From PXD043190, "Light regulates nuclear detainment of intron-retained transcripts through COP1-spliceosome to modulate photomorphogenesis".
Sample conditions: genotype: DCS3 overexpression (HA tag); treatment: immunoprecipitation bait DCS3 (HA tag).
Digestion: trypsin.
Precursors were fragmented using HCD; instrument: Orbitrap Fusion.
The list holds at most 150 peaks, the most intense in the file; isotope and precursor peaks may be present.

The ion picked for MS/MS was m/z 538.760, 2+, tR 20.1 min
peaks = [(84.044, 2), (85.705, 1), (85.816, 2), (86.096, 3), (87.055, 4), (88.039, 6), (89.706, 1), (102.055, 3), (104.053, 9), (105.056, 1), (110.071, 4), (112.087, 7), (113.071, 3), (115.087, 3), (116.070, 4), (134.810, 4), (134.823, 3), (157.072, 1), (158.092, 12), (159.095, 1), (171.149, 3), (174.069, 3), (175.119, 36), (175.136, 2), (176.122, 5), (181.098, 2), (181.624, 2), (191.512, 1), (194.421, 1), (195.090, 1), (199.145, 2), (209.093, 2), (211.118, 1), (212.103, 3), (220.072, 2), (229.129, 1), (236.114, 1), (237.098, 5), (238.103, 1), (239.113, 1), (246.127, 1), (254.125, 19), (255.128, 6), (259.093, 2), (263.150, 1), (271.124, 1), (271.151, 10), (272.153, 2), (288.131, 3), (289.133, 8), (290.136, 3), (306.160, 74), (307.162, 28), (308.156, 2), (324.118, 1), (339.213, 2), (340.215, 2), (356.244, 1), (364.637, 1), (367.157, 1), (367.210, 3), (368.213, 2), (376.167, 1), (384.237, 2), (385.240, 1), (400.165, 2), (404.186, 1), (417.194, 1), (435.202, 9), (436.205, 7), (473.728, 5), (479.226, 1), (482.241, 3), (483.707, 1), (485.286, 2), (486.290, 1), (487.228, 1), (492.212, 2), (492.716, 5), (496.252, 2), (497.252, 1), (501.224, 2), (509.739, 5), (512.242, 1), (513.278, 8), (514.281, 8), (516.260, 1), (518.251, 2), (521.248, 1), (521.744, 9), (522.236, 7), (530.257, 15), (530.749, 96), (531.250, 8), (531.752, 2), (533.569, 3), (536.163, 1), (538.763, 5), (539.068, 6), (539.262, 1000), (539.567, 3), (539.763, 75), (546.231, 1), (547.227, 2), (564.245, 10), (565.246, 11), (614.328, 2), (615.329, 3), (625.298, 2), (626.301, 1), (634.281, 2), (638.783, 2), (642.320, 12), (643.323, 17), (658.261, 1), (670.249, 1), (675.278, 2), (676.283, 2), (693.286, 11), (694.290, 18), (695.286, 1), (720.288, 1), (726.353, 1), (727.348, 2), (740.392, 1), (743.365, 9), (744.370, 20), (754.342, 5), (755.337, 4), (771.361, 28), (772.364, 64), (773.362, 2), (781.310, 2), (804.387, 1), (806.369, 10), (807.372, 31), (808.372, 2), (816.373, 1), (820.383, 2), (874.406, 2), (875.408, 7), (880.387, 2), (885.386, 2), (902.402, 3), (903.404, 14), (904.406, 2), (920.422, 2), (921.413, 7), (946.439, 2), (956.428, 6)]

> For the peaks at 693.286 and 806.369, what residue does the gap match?
The gap comes to 113.083. The residue that fits is leucine or isoleucine (L/I), residue mass 113.084.

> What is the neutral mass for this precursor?
From (m/z − 1.00728) × 2 we get 1075.505 Da.

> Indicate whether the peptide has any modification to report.
Modifications to report: none.

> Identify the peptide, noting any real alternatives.
NRIEEEMR [firm]

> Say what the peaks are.
- y1, 175.12
- y2, 306.16
- y3, 435.20
- y4, 564.25
- y5, 693.29
- y6, 806.37
- b2, 271.15
- b3, 384.24
- b4, 513.28
- b5, 642.32
- b6, 771.36
- b7, 902.40
- y1-NH3, 158.09
- y2-NH3, 289.13
- y3-H2O, 417.19
- y4-H2O, 546.23
- y5-H2O, 675.28
- b2-NH3, 254.13
- b3-NH3, 367.21
- b4-NH3, 496.25
- b5-NH3, 625.30
- b6-NH3, 754.34
- a1, 87.06
- a3, 356.24
- a4, 485.29
- a5, 614.33
- a6, 743.37
- a7, 874.41
- precursor++, 538.76
- immonium E-H2O, 84.04
- immonium L/I, 86.10
- immonium E, 102.06
- immonium M, 104.05
- immonium R-NH3, 112.09
- immonium M M+1, 105.06
- y1-NH3 M+1, 159.10
- y1 M+1, 176.12
- b2-NH3 M+1, 255.13
- b2 M+1, 272.15
- y2-NH3 M+1, 290.14
- y2 M+1, 307.16
- b3 M+1, 385.24
- b4-NH3 M+1, 497.25
- b5-NH3 M+1, 626.30

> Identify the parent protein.
DExH-box ATP-dependent RNA helicase DExH12 (BRR2A, Q9SYP1), residues 357 to 364; the same sequence is also encoded elsewhere (other genes: 3).

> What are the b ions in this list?
b2, b3, b4, b5, b6 and b7.

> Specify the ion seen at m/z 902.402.
The identity of the m/z 902.402 peak is b7: the first 7 residues (NRIEEEM), charge 1+.